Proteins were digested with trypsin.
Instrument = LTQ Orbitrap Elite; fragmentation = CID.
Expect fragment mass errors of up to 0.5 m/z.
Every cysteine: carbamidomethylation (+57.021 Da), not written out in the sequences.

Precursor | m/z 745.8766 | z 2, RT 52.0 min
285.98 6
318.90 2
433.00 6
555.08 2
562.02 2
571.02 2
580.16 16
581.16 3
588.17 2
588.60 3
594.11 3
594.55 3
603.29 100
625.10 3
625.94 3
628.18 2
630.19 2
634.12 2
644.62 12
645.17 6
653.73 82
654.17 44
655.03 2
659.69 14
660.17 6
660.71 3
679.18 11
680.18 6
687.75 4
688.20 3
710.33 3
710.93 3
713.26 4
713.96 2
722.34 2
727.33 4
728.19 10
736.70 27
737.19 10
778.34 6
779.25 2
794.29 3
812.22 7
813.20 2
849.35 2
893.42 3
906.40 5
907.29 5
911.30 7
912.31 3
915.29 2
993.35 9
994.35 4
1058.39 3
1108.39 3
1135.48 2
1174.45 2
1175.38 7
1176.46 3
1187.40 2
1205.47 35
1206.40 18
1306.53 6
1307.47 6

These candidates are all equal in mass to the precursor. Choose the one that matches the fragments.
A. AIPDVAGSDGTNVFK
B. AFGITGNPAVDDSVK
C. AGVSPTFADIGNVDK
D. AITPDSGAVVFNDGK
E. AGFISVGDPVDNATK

Option D, AITPDSGAVVFNDGK. Matched b and y ions by option: 4 for A, 1 for B, 5 for C, 20 for D and 4 for E.

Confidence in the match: 0.99
Peak labels: 318.90 is y(3) +DGK, 433.00 is y(4) +N, 580.16 is y(5) +F, 679.18 is y(6) +V, 778.34 is y(7) +V, 849.35 is y(8) +A, 906.40 is y(9) +G, 993.35 is y(10) +S, 1108.39 is y(11) +D, 1205.47 is y(12) +P, 603.29 is y(12) 2+, 1306.53 is y(13) +T, 653.73 is y(13) 2+, 710.33 is y(14) 2+ +I, 285.98 is b(3) +AIT, 713.26 is b(8), 812.22 is b(9) +V, 911.30 is b(10) +V, 1058.39 is b(11) +F, 1187.40 is y(12)-H2O, 644.62 is y(13)-H2O 2+, 794.29 is b(9)-H2O, 893.42 is b(10)-H2O, 736.70 is parent-H2O 2+, 581.16 is y(5) 13C, 680.18 is y(6) 13C, 779.25 is y(7) 13C, 813.20 is b(9) 13C, 912.31 is b(10) 13C, 994.35 is y(10) 13C, 1206.40 is y(12) 13C, 1307.47 is y(13) 13C